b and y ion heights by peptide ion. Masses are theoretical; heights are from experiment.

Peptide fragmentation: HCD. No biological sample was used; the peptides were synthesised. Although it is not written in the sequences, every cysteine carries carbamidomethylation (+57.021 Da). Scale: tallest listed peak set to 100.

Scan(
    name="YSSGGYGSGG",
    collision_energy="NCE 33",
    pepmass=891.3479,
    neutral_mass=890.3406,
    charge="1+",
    peak_list={133.06: (28, "y2"), 220.09: (61, "y3"), 251.10: (26, "b2"), 277.11: (59, "y4"), 440.18: (83, "y5"), 452.18: (100, "b5"), 497.20: (27, "y6"), 554.22: (26, "y7"), 615.24: (29, "b6")}
)

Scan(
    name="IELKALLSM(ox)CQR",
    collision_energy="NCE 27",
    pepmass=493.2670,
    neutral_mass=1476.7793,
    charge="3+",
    peak_list={175.12: (8, "y1"), 232.11: (2, "y3++"), 243.13: (52, "b2"), 303.18: (8, "y2"), 305.63: (7, "y4++"), 334.72: (3, "b6++"), 349.14: (21, "y5++"), 356.22: (4, "b3"), 391.26: (2, "b7++"), 405.68: (6, "y6++"), 434.78: (2, "b8++"), 463.21: (46, "y3"), 484.31: (3, "b4"), 555.35: (14, "b5"), 561.79: (29, "y9++"), 610.24: (27, "y4"), 618.33: (100, "y10++"), 668.43: (36, "b6"), 682.85: (83, "y11++"), 697.28: (80, "y5"), 781.52: (10, "b7"), 810.36: (26, "y6"), 868.55: (4, "b8"), 923.44: (14, "y7"), 994.48: (27, "y8"), 1122.58: (1, "y9")}
)

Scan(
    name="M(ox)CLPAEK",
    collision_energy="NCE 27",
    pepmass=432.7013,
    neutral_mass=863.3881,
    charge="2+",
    peak_list={147.11: (20, "y1"), 276.16: (11, "y2"), 308.07: (38, "b2"), 347.19: (8, "y3"), 421.16: (30, "b3"), 444.25: (100, "y4"), 557.33: (36, "y5"), 589.25: (4, "b5"), 717.36: (18, "y6")}
)